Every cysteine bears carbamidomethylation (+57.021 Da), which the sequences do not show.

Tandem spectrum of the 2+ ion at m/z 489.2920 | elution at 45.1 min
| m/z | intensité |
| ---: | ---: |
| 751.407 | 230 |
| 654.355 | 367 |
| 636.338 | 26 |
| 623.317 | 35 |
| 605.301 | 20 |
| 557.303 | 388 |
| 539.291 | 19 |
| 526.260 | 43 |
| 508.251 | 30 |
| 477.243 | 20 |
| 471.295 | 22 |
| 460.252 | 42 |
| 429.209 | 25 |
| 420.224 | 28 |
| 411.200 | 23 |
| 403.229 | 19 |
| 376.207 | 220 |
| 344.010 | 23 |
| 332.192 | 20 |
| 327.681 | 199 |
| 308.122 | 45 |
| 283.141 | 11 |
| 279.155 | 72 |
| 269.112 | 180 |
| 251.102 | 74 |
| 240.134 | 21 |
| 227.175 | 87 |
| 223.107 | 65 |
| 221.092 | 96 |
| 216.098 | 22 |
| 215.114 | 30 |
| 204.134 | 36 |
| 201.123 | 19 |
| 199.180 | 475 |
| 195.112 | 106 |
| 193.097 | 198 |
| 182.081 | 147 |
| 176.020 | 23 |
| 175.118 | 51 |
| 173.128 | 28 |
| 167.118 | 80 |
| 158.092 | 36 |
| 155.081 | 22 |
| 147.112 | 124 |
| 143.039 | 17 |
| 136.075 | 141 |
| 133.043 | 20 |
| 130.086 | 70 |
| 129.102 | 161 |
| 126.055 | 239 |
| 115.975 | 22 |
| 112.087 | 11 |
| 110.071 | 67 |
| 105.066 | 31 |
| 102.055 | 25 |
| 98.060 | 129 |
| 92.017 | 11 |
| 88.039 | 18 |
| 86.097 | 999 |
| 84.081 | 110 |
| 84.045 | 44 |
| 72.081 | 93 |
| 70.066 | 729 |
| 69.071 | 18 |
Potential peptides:
  IIPPPGAGQK	0.99
Modifications: none; Formula: C45H76N12O12; Matched intensity: 69%; Taxon: Glycine max
Annotation: 86.097 imm L/I; 70.066 imm P; 199.180 a2; 557.303 y6; 654.355 y7; 751.407 y8; 376.207 y8++; 327.681 y7++; 129.102 y1-H2O; 147.112 y1; 84.081 imm K-NH3; 195.112 internal-PP; 227.175 b2; 167.118 internal-PP-CO; 279.155 y6++; 130.086 y1-NH3; 84.045 imm Q-NH3; 460.252 y5; 508.251 internal-PPGAGQ; 420.224 internal-PPPGA; 411.200 internal-PGAGQ; 155.081 internal-PG; 477.243 internal-PPPGAG; 332.192 y3; 403.229 y4; 283.141 internal-PGAG

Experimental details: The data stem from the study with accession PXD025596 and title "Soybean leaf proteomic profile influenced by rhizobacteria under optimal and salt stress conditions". The sample analysed here came from Glycine max. Sample details: material: leaf; setting: growth chamber, vermiculite; time: 28 days after planting. Proteolytic enzyme: trypsin. Mass spectrometer: Q Exactive HF.